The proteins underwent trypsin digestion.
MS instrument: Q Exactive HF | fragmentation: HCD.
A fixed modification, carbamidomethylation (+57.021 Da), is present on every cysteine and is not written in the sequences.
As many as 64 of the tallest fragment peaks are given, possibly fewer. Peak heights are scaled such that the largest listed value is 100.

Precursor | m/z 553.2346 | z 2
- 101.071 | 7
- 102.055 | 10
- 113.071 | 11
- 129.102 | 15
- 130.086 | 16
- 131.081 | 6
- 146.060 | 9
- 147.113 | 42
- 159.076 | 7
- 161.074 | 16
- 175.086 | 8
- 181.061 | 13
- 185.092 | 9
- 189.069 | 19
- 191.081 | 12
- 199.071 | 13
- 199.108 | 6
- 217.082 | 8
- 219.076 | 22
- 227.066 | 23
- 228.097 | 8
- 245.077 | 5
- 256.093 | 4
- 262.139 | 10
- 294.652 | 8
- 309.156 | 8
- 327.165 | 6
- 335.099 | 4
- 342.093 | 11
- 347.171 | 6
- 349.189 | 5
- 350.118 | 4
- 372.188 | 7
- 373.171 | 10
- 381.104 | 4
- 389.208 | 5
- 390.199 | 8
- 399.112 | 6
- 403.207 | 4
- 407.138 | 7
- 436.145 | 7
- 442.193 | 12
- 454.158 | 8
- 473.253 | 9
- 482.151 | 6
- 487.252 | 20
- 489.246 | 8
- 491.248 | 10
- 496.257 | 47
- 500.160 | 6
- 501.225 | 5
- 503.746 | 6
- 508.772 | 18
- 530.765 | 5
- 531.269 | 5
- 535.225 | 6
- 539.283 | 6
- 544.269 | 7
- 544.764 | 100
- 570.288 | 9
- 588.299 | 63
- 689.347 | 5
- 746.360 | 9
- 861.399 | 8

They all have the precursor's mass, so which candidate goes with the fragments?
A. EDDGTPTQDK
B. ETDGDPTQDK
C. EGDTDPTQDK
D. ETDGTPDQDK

It's A: EDDGTPTQDK. Matched b and y ion counts: 10 for A, 6 for B, 6 for C and 3 for D.

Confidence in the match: near certain, 99%
Peak annotations: 147.113 = y1 | 262.139 = y2 | 390.199 = y3 | 491.248 = y4 | 588.299 = y5 | 294.652 = y5²⁺ | 689.347 = y6 | 746.360 = y7 | 861.399 = y8 | 245.077 = b2 | 129.102 = y1-H2O | 130.086 = y1-NH3 | 372.188 = y3-H2O | 373.171 = y3-NH3 | 570.288 = y5-H2O | 227.066 = b2-H2O | 342.093 = b3-H2O | 399.112 = b4-H2O | 500.160 = b5-H2O | 102.055 = a1 | 217.082 = a2 | 309.156 = int PTQ-H2O | 327.165 = int PTQ | 442.193 = int PTQD | 101.071 = Imm-Q